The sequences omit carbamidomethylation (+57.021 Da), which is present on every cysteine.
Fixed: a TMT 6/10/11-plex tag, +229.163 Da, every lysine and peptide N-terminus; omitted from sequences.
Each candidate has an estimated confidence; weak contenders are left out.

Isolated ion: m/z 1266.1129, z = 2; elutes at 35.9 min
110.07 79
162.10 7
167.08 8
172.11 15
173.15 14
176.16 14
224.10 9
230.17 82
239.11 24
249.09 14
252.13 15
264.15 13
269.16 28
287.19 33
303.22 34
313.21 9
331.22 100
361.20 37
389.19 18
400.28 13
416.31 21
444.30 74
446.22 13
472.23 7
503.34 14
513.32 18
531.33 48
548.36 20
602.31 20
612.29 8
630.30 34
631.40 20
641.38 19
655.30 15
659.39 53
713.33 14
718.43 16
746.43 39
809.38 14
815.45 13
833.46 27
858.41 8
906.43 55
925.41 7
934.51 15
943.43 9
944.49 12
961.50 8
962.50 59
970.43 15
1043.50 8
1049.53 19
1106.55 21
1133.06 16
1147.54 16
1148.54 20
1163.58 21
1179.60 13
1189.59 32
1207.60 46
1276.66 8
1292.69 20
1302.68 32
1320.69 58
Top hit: TLSQSSESGTLPSGPP(+15.99)GHTMEVS 50%; or TLSQSSESGTLPSGPPGHTM(+15.99)EVS 45%
These differ only in where the modification sits.
Protein: Protein NDRG2 (Ndrg2, Q9QYG0)
Location: 348-370
Protein's organism: Mus musculus
Neutral mass: 2530.211 Da
Assignments for the first candidate:
110.07,immonium H
230.17,cleaved tag
239.11,internal HT
303.22,a1
331.22,b1
416.31,a2
444.30,b2
503.34,a3
513.32,b3-H2O
531.33,b3
631.40,a4
641.38,b4-H2O
659.39,b4
713.33,y14++
718.43,a5
746.43,b5
815.45,b6-H2O
833.46,b6
934.51,a7
944.49,b7-H2O
962.50,b7
970.43,y9
1049.53,b8
1106.55,b9
1179.60,a10
1189.59,b10-H2O
1207.60,b10
1292.69,a11
1302.68,b11-H2O
1320.69,b11

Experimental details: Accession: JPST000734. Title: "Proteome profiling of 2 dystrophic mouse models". Organism(s): Mus musculus. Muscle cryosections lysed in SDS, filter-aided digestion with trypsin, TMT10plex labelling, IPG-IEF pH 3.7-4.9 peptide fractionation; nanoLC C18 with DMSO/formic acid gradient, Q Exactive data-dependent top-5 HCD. Conditions of this sample: strain: C57BL/6 background; material: tibialis anterior muscle; health: mixed: healthy and Duchenne muscular dystrophy models; multiplexed genotypes: wild type, mdx, mdx52 (3 mice each); fraction: IEF fraction 48. The peptides come from proteins digested with trypsin. Spectra from Q Exactive, fragmentation method HCD.